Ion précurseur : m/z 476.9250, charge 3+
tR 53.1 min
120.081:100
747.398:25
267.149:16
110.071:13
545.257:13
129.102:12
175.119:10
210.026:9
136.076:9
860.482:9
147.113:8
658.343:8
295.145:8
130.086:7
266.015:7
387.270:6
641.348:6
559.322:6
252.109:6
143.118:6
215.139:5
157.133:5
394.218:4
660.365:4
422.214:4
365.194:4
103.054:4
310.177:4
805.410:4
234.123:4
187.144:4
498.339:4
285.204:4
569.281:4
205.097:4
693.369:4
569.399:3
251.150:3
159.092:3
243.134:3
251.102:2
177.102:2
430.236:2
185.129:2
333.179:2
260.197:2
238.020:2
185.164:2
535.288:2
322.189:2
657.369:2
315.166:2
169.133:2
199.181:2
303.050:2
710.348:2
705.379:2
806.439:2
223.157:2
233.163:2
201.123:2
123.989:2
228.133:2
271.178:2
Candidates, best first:
1. FGINHISTGDVLR - 0.99
Chemical formula: C63H101N19O19; Monoisotopic mass: 1427.7521 Da; Matched intensity: 52%; Backbone bonds with an ion: 8 of 12; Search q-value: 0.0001; Precursor neutral mass: 1427.753 Da; Order taken from the database: I3-H5, G9-D10, V11-L12
Peak identities:
  120.081 immonium F
  747.398 y7
  110.071 immonium H
  175.119 y1
  860.482 y8
  387.270 y3
  641.348 y12(2+)
  559.322 y5
  252.109 internal-NH
  660.365 y6
  422.214 internal-GINH
  365.194 y7-18(2+)
  569.281 b5
  205.097 b2
  251.150 internal-HI
  177.102 a2
  201.123 internal-IS
  228.133 internal-IN
  271.178 y2-17

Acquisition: Sample details: organism: human gut metagenome; material: feces; clinical group: healthy; extract: protein fraction from sequential DNA/RNA/protein extraction, in-gel tryptic digest. The peptides come from proteins digested with trypsin. Mass spectrometer: Q Exactive HF.